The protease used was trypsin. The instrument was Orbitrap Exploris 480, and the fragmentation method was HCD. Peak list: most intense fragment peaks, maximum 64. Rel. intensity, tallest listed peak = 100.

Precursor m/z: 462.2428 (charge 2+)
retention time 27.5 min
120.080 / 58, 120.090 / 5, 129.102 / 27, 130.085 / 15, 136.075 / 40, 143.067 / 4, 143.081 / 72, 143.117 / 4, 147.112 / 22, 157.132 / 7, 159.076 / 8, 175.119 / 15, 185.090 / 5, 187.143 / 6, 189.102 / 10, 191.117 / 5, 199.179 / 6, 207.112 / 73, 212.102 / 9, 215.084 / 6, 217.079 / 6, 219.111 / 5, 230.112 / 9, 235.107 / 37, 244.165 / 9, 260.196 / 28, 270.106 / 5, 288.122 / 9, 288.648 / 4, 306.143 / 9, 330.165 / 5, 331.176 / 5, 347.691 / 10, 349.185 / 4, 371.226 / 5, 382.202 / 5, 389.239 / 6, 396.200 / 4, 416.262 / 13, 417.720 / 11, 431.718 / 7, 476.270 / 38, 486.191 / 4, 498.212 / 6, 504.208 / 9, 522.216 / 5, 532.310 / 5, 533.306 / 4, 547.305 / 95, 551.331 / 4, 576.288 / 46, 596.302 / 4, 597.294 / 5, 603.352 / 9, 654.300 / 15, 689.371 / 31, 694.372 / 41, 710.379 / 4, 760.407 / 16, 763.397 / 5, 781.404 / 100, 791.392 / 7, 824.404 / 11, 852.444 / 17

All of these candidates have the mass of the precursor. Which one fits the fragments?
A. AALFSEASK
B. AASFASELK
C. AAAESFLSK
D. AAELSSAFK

Candidate B. The counts of b and y ions that match are 4 for A, 11 for B, 5 for C and 4 for D.

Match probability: 0.90
Peak labels:
y7 781.404
y5 547.305
internal SF-CO 207.112
b2 143.081
imm(F) 120.080
y6 694.372
y4 476.270
internal SF 235.107
y2 260.196
y1-H2O 129.102
y1 147.112
y8 852.444
y1-NH3 130.085
y8-H2O^2+ 417.720
y6^2+ 347.691
internal ASF 306.143
b3-H2O 212.102
b3 230.112
internal AS 159.076
y3 389.239
internal FA-CO 191.117
y7-H2O^2+ 382.202
internal FA 219.111
y7-H2O 763.397
y3-H2O 371.226
internal SEL 330.165